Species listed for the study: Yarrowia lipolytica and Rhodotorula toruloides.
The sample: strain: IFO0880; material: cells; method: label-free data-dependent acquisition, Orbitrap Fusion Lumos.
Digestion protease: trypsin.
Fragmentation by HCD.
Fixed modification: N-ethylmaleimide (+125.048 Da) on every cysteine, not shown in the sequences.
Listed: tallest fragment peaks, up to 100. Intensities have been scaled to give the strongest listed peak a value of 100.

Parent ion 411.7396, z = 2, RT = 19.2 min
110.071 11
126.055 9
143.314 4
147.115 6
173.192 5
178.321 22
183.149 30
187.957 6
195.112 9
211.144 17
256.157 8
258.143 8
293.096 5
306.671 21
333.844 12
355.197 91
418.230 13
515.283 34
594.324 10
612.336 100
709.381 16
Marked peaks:
147.115,y1
418.230,y4
515.283,y5
258.143,y5++
612.336,y6
306.671,y6++
709.381,y7
355.197,y7++
211.144,b2
594.324,y6-H2O
183.149,a2
195.112,internal PP
Best hit: IPPPPSSK, 0.99
Theoretical neutral mass: 821.4647 Da
Matched intensity: 81%
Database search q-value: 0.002
Order not shown by the fragments: P5-S7